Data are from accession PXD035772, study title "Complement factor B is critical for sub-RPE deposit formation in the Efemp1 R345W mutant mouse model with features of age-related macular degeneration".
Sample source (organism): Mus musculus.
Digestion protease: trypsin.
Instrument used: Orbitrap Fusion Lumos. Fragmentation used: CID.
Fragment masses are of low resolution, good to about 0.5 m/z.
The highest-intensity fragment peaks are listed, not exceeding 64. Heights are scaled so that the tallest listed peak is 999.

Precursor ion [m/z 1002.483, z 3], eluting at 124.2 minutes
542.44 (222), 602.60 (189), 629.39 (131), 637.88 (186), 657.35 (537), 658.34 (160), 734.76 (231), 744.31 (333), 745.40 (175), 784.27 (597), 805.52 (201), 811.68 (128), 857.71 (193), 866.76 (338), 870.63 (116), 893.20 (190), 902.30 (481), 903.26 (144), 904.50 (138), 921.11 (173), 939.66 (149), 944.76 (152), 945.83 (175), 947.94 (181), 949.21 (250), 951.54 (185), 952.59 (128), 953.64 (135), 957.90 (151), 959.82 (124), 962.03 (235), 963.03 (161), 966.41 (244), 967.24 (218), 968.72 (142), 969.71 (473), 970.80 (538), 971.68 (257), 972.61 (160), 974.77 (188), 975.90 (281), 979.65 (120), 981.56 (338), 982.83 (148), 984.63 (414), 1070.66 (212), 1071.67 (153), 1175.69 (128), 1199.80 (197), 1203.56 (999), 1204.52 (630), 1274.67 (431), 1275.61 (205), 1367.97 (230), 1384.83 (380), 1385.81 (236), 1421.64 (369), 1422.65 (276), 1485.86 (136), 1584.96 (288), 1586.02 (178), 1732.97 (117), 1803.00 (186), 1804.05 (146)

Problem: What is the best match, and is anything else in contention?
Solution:
- [+229.1629]-QIASGPSVTGGSITVM[+15.9949]APDSC[+57.0215]SPC[+57.0215]QPR, probability 99%

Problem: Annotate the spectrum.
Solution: 657.35 [y5]; 744.31 [y6 +S]; 904.50 [y7 +C[+57.0215]]; 1203.56 [y10 +PDS]; 602.60 [y10^2]; 1274.67 [y11 +A]; 637.88 [y11^2]; 1421.64 [y12 +M[+15.9949]]; 811.68 [y14^2 +TV]; 968.72 [y18^2]; 542.44 [b3 +[+229.1629]-QIA]; 629.39 [b4 +S]; 870.63 [b7 +GPS]; 969.71 [b8 +V]; 1070.66 [b9 +T]; 1384.83 [b13]; 1485.86 [b14 +T]; 1584.96 [b15 +V]; 866.76 [b16^2 +M[+15.9949]]; 1803.00 [b17 +A]; 902.30 [b17^2]; 1367.97 [b25^2]; 951.54 [b8-H2O]; 784.27 [b15-H2O^2]; 857.71 [b16-H2O^2]; 893.20 [b17-H2O^2]; 658.34 [y5 isotope]; 745.40 [y6 isotope]; 1071.67 [b9 isotope]; 1204.52 [y10 isotope]; 1275.61 [y11 isotope]; 1385.81 [b13 isotope]; 1422.65 [y12 isotope]; 1586.02 [b15 isotope]; 1804.05 [b17 isotope]

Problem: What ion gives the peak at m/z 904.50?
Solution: That peak, m/z 904.50, is y7: the last 7 residues (CSPCQPR), charge 1+.

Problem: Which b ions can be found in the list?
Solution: b3, b4, b7, b8, b9, b13, b14, b15, b16, b17 and b25.

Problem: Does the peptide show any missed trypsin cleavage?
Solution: There are none.

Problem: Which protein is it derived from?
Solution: Keratin, type II cuticular 87 (Krt87, Q6IMF0), residues 454 to 480.